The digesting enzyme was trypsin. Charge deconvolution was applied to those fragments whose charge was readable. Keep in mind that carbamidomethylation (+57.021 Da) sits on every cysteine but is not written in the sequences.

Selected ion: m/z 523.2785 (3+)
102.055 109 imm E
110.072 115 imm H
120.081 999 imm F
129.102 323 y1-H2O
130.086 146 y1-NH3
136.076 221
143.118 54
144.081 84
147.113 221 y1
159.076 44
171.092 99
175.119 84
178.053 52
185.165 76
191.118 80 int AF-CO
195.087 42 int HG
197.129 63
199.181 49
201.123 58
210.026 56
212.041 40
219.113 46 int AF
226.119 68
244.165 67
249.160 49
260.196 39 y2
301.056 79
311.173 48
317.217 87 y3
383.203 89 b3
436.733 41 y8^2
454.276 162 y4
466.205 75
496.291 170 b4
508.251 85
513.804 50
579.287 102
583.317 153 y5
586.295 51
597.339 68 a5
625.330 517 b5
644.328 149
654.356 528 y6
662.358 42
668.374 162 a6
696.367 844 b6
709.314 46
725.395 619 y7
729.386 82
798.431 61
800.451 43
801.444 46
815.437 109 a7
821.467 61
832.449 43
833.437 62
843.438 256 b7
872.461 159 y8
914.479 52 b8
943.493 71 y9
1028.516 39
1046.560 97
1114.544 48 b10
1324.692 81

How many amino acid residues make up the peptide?
The peptide is 14 residues long.

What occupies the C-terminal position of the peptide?
Lysine, symbol K.

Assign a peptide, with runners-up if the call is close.
RPELEAFAAEHGIK
Estimated confidence: 0.99

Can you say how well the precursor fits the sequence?
With a calculated m/z of 523.2791, the error comes to -1.1 ppm.

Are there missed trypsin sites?
No.